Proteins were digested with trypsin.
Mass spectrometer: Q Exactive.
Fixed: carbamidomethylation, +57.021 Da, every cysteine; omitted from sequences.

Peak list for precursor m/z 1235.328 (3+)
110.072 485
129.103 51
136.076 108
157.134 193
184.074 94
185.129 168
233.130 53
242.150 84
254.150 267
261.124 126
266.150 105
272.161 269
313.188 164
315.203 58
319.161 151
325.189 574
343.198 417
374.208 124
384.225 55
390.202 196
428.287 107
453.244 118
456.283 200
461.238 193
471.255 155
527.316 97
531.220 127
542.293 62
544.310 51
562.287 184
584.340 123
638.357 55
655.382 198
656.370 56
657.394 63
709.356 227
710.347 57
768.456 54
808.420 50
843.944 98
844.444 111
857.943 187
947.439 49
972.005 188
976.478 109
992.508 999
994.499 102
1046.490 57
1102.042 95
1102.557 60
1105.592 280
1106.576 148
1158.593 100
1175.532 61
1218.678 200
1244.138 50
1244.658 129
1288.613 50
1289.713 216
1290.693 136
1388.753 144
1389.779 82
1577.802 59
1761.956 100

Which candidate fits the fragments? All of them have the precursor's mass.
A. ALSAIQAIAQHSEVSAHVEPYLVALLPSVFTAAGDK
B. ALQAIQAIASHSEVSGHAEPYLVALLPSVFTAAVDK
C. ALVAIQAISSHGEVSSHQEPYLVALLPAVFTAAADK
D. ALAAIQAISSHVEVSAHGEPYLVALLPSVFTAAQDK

A, peptide ALSAIQAIAQHSEVSAHVEPYLVALLPSVFTAAGDK. The matched b and y ions number 23 for A, 3 for B, 3 for C and 4 for D.

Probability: 0.99
Fragment assignments: Imm-H = 110.07 | y1-H2O+ = 129.10 | Imm-Y = 136.08 | a2+ = 157.13 | b2+ = 185.13 | internal PY-CO = 233.13 | internal IQ = 242.15 | b3-H2O+ = 254.15 | internal PY = 261.12 | b3+ = 272.16 | internal AIQ = 313.19 | a4+ = 315.20 | y3+ = 319.16 | b4-H2O+ = 325.19 | b4+ = 343.20 | internal PYL = 374.21 | internal AIQA = 384.23 | y4+ = 390.20 | a5+ = 428.29 | b5+ = 456.28 | y5+ = 461.24 | internal PYLVA = 544.31 | y6+ = 562.29 | b6+ = 584.34 | b7-NH3+ = 638.36 | b7+ = 655.38 | internal PYLVAL = 657.39 | y7+ = 709.36 | b8+ = 768.46 | y8+ = 808.42 | b17++ = 857.94 | b19++ = 972.01 | y10+ = 992.51 | b21++ = 1102.04 | y11+ = 1105.59 | b22++ = 1158.59 | y12+ = 1218.68 | y13+ = 1289.71 | b16+ = 1577.80 | y17+ = 1761.96